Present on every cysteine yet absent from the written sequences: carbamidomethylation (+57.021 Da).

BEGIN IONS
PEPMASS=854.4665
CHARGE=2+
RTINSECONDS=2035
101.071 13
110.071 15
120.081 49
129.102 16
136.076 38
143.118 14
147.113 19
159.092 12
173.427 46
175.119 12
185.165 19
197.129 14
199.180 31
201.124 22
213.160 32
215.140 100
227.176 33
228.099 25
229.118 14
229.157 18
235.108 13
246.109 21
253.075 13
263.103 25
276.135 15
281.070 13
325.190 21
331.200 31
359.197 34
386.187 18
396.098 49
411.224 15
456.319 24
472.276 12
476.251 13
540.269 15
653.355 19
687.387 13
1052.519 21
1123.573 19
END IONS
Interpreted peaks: [(147.113, "y1"), (411.224, "y3"), (540.269, "y4"), (653.355, "y5"), (1052.519, "y9"), (1123.573, "y10"), (246.109, "b3"), (359.197, "b4"), (472.276, "b5"), (129.102, "y1-H2O"), (228.099, "b3-H2O"), (331.200, "a4"), (136.076, "Imm-Y")]
Assignment: TSGLILAGNDILETYK (very strong)
PTMs: none; Theoretical neutral mass: 1706.9091 Da; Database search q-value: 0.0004; Residues whose order the peaks leave open: T1-G3, G8-I11, T14-Y15

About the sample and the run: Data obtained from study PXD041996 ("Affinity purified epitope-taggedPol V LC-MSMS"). Material from Arabidopsis thaliana was analysed. Recorded for this sample: strain: T87 cell line; material: cultured cells; genotype: stably expressing 3xFLAG-10xHis-NRPE1 and GFP; extract: anti-FLAG affinity purified Pol V complex; medium: JPL3 medium. Proteins were cut into peptides with trypsin. Measured on Q Exactive (HCD).